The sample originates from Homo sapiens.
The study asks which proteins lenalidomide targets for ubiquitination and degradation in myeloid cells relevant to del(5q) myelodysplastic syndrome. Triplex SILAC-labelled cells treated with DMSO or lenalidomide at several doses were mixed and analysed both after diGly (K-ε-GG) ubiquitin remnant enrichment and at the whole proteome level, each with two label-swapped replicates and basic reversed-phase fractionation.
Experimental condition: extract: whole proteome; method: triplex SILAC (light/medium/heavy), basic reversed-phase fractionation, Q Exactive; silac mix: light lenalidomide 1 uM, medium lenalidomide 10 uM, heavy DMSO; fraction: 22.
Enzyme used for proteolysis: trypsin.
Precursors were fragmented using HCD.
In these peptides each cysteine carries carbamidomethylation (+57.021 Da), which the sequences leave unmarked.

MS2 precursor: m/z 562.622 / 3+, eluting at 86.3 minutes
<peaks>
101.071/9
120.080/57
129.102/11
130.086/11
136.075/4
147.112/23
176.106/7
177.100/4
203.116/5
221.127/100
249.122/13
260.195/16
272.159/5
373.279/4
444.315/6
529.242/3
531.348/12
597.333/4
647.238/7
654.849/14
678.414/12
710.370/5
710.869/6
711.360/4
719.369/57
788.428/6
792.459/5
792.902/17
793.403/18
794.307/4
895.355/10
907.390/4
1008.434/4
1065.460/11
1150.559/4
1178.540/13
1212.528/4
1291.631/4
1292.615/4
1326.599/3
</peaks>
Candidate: TFEDRMDLFSALIK
Confidence in the match: 0.99
Lower-ranked matches: none
Formula: C76H120N18O23S
Share of listed intensity explained: 79%
Cleavages seen: 11 of 13
Taxon: Homo sapiens
Residues the ladder does not order: R5-D7
Peak labels:
<peaks>
101.071/9 ?
120.080/57 F immonium
129.102/11 y1-H2O
130.086/11 y1-NH3
136.075/4 ?
147.112/23 y1
176.106/7 ?
177.100/4 ?
203.116/5 ?
221.127/100 a2
249.122/13 b2
260.195/16 y2
272.159/5 int SAL
373.279/4 y3
444.315/6 y4
529.242/3 ?
531.348/12 y5
597.333/4 y10^2+
647.238/7 ?
654.849/14 y11^2+
678.414/12 y6
710.370/5 y12-H2O^2+
710.869/6 y12-H2O^2+ M+1
711.360/4 ?
719.369/57 y12^2+
788.428/6 ?
792.459/5 ?
792.902/17 y13^2+
793.403/18 y13^2+ M+1
794.307/4 ?
895.355/10 b7
907.390/4 ?
1008.434/4 b8
1065.460/11 ?
1150.559/4 ?
1178.540/13 ?
1212.528/4 ?
1291.631/4 ?
1292.615/4 ?
1326.599/3 ?
</peaks>